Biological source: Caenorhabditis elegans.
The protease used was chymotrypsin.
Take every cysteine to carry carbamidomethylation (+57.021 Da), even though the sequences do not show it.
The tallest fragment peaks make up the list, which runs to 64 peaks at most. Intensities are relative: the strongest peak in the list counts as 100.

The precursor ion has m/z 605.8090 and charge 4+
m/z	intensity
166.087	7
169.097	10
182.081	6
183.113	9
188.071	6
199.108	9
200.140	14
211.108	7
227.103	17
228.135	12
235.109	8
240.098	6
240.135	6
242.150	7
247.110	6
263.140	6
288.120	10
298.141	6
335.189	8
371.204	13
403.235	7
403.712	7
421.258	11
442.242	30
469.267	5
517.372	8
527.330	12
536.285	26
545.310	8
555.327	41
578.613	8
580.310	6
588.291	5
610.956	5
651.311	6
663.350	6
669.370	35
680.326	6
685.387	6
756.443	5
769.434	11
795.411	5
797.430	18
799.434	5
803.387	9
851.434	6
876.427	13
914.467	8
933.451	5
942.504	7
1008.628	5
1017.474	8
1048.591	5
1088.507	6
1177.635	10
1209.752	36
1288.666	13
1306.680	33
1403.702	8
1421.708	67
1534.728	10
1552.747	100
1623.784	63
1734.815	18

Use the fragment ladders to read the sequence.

From precursor m/z 605.8090 and charge 4+, the neutral mass comes to 2419.207 Da.

y series, C-terminal end first, starting from the mass of water plus a proton (19.018):
y1 166.087: +147.069 = F
y3 421.258: +255.171 = perhaps R + V (order unknown)
y4 536.285: +115.027 = D
y5 651.311: +115.026 = D
y? 1048.591: +397.280 = an unresolved gap
y? 1177.635: +129.044 = E
y? 1306.680: +129.045 = E
y? 1421.708: +115.028 = D
y? 1552.747: +131.039 = M
y? 1623.784: +71.037 = A
Intact peptide (MH+) less the final y ion: 796.43 = an unresolved gap

b series | from N-terminus | start H+ (1.007):
b? 371.204: +370.197 = an unresolved gap
b? 442.242: +71.038 = A
b? 555.327: +113.085 = L/I
b? 669.370: +114.043 = N
b? 797.430: +128.060 = Q

What the steps support is <370.197>ALNQAMDEE<397.280>DD<255.171>F; they leave the rest open. L = Leu or Ile.

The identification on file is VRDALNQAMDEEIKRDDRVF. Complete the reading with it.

370.197 Da is VRD, whose residues add up to 370.196.
397.280 Da is IKR, whose residues add up to 397.280.
255.171 Da is RV, whose residues add up to 255.170.
Total: 2419.191 Da calculated, 2419.207 Da from the precursor.

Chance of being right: 0.90
Fragment matches: y12 1552.747 | y11 1421.708 | y13 1623.784 | b5 555.327 | b6 669.370 | y10 1306.680 | b4 442.242 | y4 536.285 | b7 797.430 | y14-NH3 1734.815 | int(LN-CO) 200.140 | b3 371.204 | y10-H2O 1288.666 | y14^2 876.427 | int(LN) 228.135 | a5 527.330 | y3 421.258 | a7 769.434 | y12-H2O 1534.728 | y9 1177.635 | y13-H2O^2 803.387 | y11-H2O 1403.702 | b6^2 335.189 | y1 166.087 | y9-H2O^2 580.310 | y5 651.311 | b8-NH3 851.434 | y8 1048.591 | y15^2 933.451